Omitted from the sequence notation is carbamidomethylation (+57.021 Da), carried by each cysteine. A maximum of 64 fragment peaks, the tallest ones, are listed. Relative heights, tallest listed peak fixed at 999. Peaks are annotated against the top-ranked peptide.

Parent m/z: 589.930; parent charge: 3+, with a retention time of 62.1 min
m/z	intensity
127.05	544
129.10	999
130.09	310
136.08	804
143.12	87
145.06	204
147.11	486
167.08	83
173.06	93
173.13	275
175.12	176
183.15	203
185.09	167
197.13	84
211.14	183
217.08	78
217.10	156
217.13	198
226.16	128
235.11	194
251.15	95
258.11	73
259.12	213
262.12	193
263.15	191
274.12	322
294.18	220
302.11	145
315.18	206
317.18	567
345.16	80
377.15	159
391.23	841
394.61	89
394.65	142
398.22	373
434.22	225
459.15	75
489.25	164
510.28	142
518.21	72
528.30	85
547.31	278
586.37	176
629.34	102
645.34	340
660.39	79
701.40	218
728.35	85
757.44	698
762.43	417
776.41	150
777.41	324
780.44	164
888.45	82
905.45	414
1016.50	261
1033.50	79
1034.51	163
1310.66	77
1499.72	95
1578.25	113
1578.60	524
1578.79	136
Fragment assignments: y1 +K at 147.11, y2 +F at 294.18, y3 +P at 391.23, y4 +H at 528.30, y5 +T at 629.34, y5(2+) at 315.18, y6 +F at 776.41, y7 +E at 905.45, y8 +Q at 1033.50, b2 +GD at 173.06, y1-H2O at 129.10, y1-NH3 at 130.09, y4-H2O at 510.28, y8-NH3 at 1016.50, b3-H2O at 302.11, a2 at 145.06, int. DFN at 377.15
Call: GDFNDWQEFTHPFK
Posterior probability: 99%
Could also be: n/a
Mods: none
Molecular formula: C83H106N20O24
Explained intensity: 32%

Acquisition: Origin (species): Schistosoma mansoni. Sample conditions: material: esophageal fragment; time: adult, 45 days after mouse infection. The protease here was trypsin.